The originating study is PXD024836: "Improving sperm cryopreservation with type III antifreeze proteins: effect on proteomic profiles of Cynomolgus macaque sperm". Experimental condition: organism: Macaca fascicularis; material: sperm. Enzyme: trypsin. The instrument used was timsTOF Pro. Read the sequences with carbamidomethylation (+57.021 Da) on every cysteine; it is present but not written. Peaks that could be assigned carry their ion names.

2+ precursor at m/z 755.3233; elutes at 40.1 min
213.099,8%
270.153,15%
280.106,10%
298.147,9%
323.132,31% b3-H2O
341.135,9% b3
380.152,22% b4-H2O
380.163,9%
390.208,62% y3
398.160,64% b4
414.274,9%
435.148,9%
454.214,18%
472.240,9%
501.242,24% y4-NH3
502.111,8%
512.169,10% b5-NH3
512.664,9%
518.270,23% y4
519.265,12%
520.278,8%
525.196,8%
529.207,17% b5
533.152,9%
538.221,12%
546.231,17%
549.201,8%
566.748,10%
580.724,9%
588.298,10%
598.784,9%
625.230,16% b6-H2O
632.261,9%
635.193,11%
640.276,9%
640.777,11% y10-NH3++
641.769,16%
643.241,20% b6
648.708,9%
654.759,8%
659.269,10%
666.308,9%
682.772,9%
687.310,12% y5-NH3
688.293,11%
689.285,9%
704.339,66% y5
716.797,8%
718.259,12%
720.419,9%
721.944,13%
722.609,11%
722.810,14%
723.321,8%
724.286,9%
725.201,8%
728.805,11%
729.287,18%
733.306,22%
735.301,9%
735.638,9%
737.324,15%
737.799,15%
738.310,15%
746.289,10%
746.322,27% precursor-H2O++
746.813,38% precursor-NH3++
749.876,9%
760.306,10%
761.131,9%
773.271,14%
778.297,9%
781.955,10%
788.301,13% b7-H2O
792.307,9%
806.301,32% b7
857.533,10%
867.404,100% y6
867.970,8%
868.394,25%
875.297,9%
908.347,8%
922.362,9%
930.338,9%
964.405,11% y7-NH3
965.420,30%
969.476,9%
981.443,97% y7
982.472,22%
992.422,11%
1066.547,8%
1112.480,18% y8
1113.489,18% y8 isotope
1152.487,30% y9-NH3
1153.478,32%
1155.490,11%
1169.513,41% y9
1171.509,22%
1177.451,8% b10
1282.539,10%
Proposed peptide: [-18.0106]-ETQGMNYWQGWK
Assignment confidence: 70%
Neutral mass: 1508.632 Da